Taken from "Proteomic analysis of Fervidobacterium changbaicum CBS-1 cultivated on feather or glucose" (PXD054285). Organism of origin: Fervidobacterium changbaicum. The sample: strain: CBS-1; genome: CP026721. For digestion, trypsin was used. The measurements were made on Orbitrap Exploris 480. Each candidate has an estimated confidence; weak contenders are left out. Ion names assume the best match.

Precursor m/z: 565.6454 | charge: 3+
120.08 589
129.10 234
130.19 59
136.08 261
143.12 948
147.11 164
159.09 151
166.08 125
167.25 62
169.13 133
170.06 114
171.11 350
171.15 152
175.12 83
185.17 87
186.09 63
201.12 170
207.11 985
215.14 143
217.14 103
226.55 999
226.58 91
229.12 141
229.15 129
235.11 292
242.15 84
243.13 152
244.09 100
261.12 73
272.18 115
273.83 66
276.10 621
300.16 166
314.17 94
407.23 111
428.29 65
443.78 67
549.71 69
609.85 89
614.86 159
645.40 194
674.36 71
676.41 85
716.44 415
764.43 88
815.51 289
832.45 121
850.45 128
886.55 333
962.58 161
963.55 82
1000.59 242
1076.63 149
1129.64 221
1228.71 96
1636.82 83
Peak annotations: 175.12 is y1 +R | 645.40 is y5 | 716.44 is y6 +A | 815.51 is y7 +V | 962.58 is y8 +F | 1076.63 is y9 +N | 609.85 is y11^2 +AA | 235.11 is b2 +SF | 1129.64 is y10-H2O | 207.11 is a2 | 314.17 is internal-LEA | 120.08 is immonium F
Proposed peptide: SFLEAANFVATIQKR
Confidence: very strong
Chemical formula: C77H123N21O22
Monoisotopic mass: 1693.9152 Da
Mass error: -0.5 ppm
Intensity explained: 31%
Cleavages seen: 8 of 14
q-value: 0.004
Protein match: Glucose-1-phosphate thymidylyltransferase (rfbA, A0ABX5QUS9)
Location: 229-243
Cleavage: one end was not made by the enzyme